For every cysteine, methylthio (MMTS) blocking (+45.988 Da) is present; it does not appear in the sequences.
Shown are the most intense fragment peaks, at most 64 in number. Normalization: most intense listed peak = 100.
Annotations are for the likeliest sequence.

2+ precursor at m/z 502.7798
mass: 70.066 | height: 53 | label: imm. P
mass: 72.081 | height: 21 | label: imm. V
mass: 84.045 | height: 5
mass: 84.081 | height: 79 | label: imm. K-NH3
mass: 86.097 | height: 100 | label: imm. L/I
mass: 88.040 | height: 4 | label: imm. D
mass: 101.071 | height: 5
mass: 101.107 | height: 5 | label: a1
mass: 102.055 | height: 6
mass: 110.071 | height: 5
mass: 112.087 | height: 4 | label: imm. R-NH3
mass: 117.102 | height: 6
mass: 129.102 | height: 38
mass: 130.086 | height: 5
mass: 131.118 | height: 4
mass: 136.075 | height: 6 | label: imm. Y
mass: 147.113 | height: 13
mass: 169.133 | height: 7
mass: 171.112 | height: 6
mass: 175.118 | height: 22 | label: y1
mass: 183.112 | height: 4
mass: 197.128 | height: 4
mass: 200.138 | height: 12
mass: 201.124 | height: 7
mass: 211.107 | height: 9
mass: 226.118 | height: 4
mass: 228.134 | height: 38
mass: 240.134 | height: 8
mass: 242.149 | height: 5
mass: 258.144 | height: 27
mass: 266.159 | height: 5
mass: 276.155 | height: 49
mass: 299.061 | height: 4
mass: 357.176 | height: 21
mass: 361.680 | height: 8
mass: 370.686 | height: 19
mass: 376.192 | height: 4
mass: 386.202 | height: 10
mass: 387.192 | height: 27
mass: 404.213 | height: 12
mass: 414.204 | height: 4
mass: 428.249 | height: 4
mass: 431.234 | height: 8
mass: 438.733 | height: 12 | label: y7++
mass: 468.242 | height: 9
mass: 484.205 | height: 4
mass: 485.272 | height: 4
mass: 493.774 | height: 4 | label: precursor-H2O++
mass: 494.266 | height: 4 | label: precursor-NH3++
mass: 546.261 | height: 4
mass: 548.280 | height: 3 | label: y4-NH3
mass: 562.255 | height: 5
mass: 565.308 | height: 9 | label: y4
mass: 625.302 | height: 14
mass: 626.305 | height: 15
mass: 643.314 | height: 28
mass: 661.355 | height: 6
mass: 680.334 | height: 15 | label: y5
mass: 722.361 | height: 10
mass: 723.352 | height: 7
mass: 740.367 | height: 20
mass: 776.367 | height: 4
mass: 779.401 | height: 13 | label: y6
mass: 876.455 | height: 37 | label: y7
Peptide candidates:
1. KPVDNYLR - very strong
Modifications: none
Calculated mass: 1003.5451 Da
Precursor error: -0.0 ppm
Explained intensity: 43%
From protein: General negative regulator of transcription subunit 1 (CDC39, P25655)
Protein's organism: Saccharomyces cerevisiae
Order not fixed by the main ion series: N5-L7

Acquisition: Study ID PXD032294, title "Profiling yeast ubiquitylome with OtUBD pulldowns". The sample comes from Saccharomyces cerevisiae. Sample details: material: whole cell lysate, affinity pulldown eluate; medium: YPD; time: mid-exponential phase. Digestion enzyme: trypsin. The instrument used was Q Exactive.